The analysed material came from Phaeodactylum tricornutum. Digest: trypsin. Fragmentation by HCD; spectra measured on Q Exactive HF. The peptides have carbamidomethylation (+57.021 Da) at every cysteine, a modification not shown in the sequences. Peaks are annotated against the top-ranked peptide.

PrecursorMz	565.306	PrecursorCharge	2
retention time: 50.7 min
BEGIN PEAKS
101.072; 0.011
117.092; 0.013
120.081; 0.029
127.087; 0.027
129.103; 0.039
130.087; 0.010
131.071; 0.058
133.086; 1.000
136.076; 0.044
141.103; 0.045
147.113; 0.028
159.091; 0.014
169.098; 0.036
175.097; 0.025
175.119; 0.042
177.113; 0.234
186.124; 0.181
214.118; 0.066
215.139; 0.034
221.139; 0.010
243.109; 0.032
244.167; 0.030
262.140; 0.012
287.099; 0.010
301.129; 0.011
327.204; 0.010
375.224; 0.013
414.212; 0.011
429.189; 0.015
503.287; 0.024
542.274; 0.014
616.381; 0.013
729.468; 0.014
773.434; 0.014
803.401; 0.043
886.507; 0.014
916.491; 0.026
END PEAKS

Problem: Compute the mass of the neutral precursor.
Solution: Take the m/z, subtract 1.00728, multiply what remains by 2, and you get 1128.597 Da.

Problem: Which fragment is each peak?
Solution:
147.113,y1 +K
262.140,y2 +D
375.224,y3 +I
503.287,y4 +Q
803.401,y6 +WN
916.491,y7 +I
214.118,b2 +NV
327.204,b3 +I
129.103,y1-18
130.087,y1-17
186.124,a2
101.072,imm Q
159.091,imm W

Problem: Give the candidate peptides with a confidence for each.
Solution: NVIWNQIDK - 99%

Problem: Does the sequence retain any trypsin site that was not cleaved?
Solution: It has none.

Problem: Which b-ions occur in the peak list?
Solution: b2 and b3.

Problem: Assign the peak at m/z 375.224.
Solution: That peak, m/z 375.224, is y3: the last 3 residues (IDK), charge 1+.